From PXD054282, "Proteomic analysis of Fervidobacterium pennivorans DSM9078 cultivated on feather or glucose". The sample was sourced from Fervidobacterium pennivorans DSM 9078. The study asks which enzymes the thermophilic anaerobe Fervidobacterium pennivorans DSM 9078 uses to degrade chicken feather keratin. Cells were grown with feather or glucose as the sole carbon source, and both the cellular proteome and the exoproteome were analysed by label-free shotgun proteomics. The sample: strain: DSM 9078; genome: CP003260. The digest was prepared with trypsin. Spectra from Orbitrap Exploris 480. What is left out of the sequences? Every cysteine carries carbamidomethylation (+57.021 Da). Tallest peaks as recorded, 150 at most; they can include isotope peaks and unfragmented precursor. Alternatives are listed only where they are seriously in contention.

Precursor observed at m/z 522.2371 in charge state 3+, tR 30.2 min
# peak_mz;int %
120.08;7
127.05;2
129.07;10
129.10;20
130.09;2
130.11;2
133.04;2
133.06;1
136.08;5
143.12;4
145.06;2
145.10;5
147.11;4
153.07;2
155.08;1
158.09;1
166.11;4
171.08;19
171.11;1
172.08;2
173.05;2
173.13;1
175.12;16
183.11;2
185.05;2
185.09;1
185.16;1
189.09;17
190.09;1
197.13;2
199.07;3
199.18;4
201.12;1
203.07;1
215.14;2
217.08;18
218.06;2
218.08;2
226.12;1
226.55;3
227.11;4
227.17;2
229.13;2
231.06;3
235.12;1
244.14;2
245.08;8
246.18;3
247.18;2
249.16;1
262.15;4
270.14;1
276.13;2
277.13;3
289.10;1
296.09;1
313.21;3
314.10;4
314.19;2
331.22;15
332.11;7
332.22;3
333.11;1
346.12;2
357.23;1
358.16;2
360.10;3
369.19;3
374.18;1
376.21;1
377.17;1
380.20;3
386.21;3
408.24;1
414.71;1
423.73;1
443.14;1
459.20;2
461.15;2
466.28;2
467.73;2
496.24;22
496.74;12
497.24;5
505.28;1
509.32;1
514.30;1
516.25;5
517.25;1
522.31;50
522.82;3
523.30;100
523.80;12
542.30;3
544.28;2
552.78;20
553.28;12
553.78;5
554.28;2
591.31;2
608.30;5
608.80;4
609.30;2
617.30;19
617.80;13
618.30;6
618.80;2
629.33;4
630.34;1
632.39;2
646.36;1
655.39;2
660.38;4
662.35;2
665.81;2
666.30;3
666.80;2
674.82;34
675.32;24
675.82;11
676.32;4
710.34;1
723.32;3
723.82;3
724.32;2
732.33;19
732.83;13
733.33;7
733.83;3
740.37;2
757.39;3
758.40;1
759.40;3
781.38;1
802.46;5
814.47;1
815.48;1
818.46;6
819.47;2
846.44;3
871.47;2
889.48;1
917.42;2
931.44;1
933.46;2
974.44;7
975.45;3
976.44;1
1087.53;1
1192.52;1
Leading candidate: TDDELGCQLSDRR [firm]
Molecular formula: C60H101N21O26S
Mass error: -3.4 ppm
Intensity explained: 54%
Bonds covered: 9 of 12
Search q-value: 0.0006
Source protein: Peroxiredoxin (Ferpe_0299, H9UA97)
Residues: 228-240
Organism: Fervidobacterium pennivorans
Residues the ladder does not order: C7-Q8, L9-D11
Ion assignments: 133.04 immonium C(cam), 143.12 int(LG-CO), 158.09 y1-NH3, 166.11 y2^2, 171.11 int(LG), 173.13 int(LS-CO), 175.12 y1, 183.11 int(LS-H2O), 185.05 int(SD-H2O), 189.09 a2, 190.09 a2 13C, 199.07 b2-H2O, 201.12 int(LS), 203.07 int(SD), 217.08 b2, 218.06 int(GC), 218.08 b2 13C, 231.06 int(DD), 245.08 int(DE), 289.10 int(CQ), 313.21 y2-H2O, 314.10 b3-H2O, 314.19 y2-NH3, 331.22 y2, 332.11 b3, 332.22 y2 13C, 333.11 b3 13C, 346.12 int(GCQ), 358.16 int(DEL), 360.10 int(DDE), 443.14 b4-H2O, 459.20 int(LGCQ), 461.15 b4, 467.73 y7^2, 496.24 y8^2, 496.74 y8^2 13C, 497.24 y8^2 13C2, 516.25 y4-NH3, 517.25 y4-NH3 13C, 552.78 y9^2, 553.28 y9^2 13C, 553.78 y9^2 13C2, 554.28 y9^2 13C3, 608.30 y10-H2O^2, 608.80 y10-H2O^2 13C, 609.30 y10-H2O^2 13C2, 617.30 y10^2, 617.80 y10^2 13C, 618.30 y10^2 13C2, 618.80 y10^2 13C3, 629.33 y5-NH3, 630.34 y5-NH3 13C, 646.36 y5, 665.81 y11-H2O^2, 666.30 y11-NH3^2, 666.80 y11-NH3^2 13C, 674.82 y11^2, 675.32 y11^2 13C, 675.82 y11^2 13C2, 676.32 y11^2 13C3, 723.32 y12-H2O^2, 723.82 y12-H2O^2 13C, 724.32 y12-H2O^2 13C2, 732.33 y12^2, 732.83 y12^2 13C, 733.33 y12^2 13C2, 733.83 y12^2 13C3, 757.39 y6-NH3, 758.40 y6-NH3 13C, 917.42 y7-NH3, 974.44 y8-NH3, 975.45 y8-NH3 13C, 976.44 y8-NH3 13C2, 1087.53 y9-NH3